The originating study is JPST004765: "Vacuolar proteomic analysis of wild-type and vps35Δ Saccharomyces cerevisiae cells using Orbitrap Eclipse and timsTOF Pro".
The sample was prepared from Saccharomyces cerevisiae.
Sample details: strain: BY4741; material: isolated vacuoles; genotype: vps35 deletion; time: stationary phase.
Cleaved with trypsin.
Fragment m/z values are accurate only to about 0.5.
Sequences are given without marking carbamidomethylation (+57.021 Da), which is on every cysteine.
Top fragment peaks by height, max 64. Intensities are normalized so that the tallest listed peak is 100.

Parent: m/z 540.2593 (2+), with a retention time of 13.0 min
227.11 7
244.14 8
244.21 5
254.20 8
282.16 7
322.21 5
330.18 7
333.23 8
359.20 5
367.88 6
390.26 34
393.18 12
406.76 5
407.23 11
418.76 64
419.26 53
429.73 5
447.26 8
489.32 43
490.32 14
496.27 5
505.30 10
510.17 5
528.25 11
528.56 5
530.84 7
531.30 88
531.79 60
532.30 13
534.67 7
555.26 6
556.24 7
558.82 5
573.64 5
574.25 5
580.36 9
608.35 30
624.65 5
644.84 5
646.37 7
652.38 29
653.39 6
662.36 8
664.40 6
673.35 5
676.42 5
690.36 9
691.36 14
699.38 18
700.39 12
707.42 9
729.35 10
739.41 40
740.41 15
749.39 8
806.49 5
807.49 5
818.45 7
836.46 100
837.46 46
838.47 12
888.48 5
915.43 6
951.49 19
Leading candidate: QDPSYVGWK (prob. 99%)
Formula: C50H70N12O15
Matched intensity: 57%
Backbone bonds with an ion: 7 of 8
Protein: Tricalbin-2 (TCB2, P48231)
Precursor neutral mass: 1078.504 Da
Marked peaks: b2-NH3 (227.11); b2 (244.14); y2 (333.23); y3 (390.26); y7++ (418.76); y4 (489.32); y4 13C (490.32); precursor-H2O++ (531.30); b5-NH3 (574.25); y5 (652.38); y5 13C (653.39); a6 (662.36); b6-NH3 (673.35); b6 (690.36); b7-H2O (729.35); y6 (739.41); y6 13C (740.41); y7-H2O (818.45); y7 (836.46); y7 13C (837.46); b8-H2O (915.43); y8 (951.49)